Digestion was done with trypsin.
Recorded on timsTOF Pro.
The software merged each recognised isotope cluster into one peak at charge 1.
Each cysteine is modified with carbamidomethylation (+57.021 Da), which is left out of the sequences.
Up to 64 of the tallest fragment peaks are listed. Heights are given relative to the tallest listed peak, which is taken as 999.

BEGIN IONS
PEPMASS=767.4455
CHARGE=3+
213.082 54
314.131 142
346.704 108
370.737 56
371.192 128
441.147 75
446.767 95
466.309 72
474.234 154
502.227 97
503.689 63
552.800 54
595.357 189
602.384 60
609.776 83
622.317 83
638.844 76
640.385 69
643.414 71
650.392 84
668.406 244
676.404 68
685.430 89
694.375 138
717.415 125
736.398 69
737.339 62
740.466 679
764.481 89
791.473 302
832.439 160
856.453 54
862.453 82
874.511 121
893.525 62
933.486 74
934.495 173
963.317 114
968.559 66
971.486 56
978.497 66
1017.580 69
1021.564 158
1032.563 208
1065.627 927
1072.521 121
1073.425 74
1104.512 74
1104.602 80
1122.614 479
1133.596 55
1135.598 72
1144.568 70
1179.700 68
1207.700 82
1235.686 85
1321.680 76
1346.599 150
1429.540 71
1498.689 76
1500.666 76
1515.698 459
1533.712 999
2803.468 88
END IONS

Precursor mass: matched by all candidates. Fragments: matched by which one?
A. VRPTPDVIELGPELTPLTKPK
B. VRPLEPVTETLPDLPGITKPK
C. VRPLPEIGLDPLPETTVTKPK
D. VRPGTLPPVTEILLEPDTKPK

Candidate B.

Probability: 99%
Labelled peaks: 346.70 [b6^2], 370.74 [y7^2], 446.77 [b8^2], 466.31 [b4], 552.80 [b10-H2O^2], 595.36 [b5], 640.39 [y12^2], 643.41 [y6], 740.47 [y7], 791.47 [b7], 874.51 [b8-H2O], 968.56 [y9], 1021.56 [b9], 1065.63 [y10], 1104.60 [b10-H2O], 1122.61 [b10], 1207.70 [a11], 1235.69 [b11]